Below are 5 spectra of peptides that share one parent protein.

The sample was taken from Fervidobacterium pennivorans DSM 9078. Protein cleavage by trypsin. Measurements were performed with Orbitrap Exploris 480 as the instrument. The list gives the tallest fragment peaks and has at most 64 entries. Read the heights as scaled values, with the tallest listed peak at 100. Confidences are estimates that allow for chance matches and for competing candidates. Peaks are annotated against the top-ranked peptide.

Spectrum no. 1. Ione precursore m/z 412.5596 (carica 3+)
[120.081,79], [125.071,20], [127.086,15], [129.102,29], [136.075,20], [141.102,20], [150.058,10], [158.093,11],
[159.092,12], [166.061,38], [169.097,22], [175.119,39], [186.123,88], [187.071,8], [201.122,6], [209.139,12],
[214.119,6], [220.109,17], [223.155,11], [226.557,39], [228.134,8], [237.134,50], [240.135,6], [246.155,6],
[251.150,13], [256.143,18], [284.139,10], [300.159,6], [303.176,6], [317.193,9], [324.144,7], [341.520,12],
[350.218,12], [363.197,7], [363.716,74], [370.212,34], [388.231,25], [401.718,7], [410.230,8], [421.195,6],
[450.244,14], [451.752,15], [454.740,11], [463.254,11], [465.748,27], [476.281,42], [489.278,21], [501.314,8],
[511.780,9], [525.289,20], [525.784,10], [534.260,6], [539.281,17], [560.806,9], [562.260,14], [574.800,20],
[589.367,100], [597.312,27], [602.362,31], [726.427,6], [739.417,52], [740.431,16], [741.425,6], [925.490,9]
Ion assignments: 158.093 y1-NH3, 159.092 immonium W, 175.119 y1, 186.123 a2, 214.119 b2, 341.520 y8^3+, 370.212 y6^2+, 421.195 internal-PWH, 454.740 y7-NH3^2+, 463.254 y7^2+, 489.278 y4, 511.780 y8^2+, 602.362 y5, 739.417 y6, 925.490 y7
Matches: {"NVPWHINSIR": "high, 99%"}

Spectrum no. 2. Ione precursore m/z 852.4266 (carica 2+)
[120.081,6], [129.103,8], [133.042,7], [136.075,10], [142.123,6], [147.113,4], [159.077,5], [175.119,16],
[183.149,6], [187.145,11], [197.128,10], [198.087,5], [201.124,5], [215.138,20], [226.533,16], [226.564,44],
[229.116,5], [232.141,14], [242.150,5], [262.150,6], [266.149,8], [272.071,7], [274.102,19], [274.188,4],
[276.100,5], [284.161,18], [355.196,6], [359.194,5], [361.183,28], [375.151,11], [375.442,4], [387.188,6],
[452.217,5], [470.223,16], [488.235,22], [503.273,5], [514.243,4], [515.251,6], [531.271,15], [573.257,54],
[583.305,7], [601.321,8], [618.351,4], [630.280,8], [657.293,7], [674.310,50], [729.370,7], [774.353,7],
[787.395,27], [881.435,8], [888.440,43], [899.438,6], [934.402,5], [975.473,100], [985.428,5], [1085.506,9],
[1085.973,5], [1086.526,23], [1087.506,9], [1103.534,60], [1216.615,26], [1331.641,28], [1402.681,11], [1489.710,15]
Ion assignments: 159.077 internal-SA, 175.119 y1, 187.145 a2, 197.128 b2-H2O, 201.124 internal-DL-CO, 215.138 b2, 229.116 internal-DL, 232.141 y2, 242.150 internal-LQ, 274.102 internal-SAD, 284.161 b3-H2O, 355.196 b4-H2O, 361.183 y3, 375.151 internal-TSAD, 387.188 internal-SADL, 470.223 b5-H2O, 488.235 b5, 573.257 y5, 583.305 b6-H2O, 601.321 b6, 674.310 y6, 729.370 b7, 787.395 y7, 888.440 y8, 899.438 b9-H2O, 975.473 y9, 1103.534 y10, 1216.615 y11, 1331.641 y12, 1402.681 y13, 1489.710 y14
Matches: {"LTSADLQSTITPDEGR": "high, 99%"}

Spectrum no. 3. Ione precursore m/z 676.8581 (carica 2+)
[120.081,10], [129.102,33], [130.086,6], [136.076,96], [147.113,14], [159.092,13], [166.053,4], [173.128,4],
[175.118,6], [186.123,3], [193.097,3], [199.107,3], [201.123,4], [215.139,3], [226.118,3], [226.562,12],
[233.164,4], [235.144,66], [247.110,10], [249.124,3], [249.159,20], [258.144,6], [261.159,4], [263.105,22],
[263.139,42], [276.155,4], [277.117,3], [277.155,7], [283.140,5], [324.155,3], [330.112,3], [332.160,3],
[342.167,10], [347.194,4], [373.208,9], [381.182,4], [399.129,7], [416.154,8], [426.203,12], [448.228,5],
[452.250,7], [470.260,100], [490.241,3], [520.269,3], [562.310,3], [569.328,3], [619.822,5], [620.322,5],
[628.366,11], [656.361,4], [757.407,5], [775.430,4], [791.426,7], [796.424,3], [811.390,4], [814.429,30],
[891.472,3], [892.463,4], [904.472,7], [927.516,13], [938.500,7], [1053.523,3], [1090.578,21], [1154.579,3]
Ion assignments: 129.102 y1-H2O, 130.086 y1-NH3, 136.076 immonium Y, 147.113 y1, 235.144 a2, 249.159 internal-YL-CO, 258.144 y2-H2O, 263.139 b2, 276.155 y2, 277.155 internal-YL, 324.155 internal-PPE, 373.208 y3, 426.203 b3, 452.250 y4-H2O, 470.260 y4, 569.328 y5, 656.361 y6, 757.407 y7, 796.424 y8-H2O, 814.429 y8, 927.516 y9, 1090.578 y10
Matches: {"YVYLGTSVPPEK": "high, 99%"}

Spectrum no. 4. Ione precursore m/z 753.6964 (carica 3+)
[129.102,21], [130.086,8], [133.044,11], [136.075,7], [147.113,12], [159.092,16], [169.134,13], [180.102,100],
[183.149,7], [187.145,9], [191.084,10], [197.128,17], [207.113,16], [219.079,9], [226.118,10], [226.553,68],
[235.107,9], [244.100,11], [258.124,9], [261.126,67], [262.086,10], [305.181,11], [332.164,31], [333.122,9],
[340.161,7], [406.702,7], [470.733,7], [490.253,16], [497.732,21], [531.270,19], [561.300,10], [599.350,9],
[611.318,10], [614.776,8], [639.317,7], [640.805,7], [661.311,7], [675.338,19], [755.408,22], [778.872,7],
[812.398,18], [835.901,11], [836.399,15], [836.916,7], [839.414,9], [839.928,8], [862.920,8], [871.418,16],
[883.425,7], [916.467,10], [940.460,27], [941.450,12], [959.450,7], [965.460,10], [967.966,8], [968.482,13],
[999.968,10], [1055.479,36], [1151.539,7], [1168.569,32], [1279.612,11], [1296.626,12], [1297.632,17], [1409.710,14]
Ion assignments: 129.102 y1-H2O, 130.086 y1-NH3, 147.113 y1, 159.092 immonium W, 180.102 y4-NH3^2+, 191.084 internal-M[Oxidation]A-CO, 197.128 b2-CH4SO, 219.079 internal-M[Oxidation]A, 258.124 internal-AW, 261.126 b2, 262.086 internal-NM[Oxidation], 305.181 y3, 332.164 b3, 333.122 internal-ANM[Oxidation], 406.702 y8^2+, 470.733 y10^2+, 490.253 y5, 561.300 y6, 675.338 y7, 778.872 y15^2+, 812.398 y8, 835.901 y16^2+, 836.399 y16^2+ iso1, 839.414 y17-CH4SO^2+, 862.920 y17-NH3^2+, 871.418 y17^2+, 883.425 y9, 940.460 y10, 999.968 y19^2+, 1055.479 y11, 1151.539 y12-NH3, 1168.569 y12, 1279.612 y13-NH3, 1296.626 y13, 1297.632 y13 iso1, 1409.710 y14
Matches: {"IM[Oxidation]AWANM[Oxidation]LQIDGAHNANASAK": "high, 99%"}

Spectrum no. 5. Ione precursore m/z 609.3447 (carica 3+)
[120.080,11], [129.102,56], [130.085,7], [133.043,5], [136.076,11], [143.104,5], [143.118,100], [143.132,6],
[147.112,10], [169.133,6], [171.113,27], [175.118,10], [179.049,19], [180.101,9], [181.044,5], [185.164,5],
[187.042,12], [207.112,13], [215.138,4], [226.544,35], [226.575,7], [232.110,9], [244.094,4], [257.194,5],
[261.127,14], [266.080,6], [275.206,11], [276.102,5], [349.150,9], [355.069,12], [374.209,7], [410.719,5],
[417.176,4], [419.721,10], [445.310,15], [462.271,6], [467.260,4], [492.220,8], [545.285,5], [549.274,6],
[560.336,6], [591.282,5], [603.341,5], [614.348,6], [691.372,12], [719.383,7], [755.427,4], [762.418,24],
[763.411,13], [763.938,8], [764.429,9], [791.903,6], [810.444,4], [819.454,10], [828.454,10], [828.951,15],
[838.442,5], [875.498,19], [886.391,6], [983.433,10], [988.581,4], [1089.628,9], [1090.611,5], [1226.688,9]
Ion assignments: 129.102 y1-H2O, 130.085 y1-NH3, 143.118 a2, 147.112 y1, 171.113 b2, 215.138 internal-TL, 257.194 y2-H2O, 275.206 y2, 410.719 b8-H2O^2+, 417.176 internal-MDGI, 419.721 b8^2+, 445.310 y4, 467.260 b9-H2O^2+, 560.336 y5, 603.341 precursor-H2O^3+, 691.372 y6, 719.383 b7-H2O, 755.427 y14-NH3^2+, 762.418 y7, 763.938 y14^2+, 810.444 a8, 819.454 y15-H2O^2+, 828.454 y15^2+, 828.951 y15^2+ iso1, 838.442 b8, 875.498 y8, 988.581 y9, 1089.628 y10, 1226.688 y11
Matches: {"GIETAKHTLLAMDGIKK": "high, 99%"}

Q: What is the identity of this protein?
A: Cobalamin binding protein (Ferpe_1994, H9UEU9).

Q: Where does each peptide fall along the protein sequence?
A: IMAWANMLQIDGAHNANASAK (207-227), LTSADLQSTITPDEGR (320-335), NVPWHINSIR (336-345), GIETAKHTLLAMDGIKK (346-362), YVYLGTSVPPEK (630-641).

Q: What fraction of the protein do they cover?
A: Covered: 76 of 732 residues = 10%.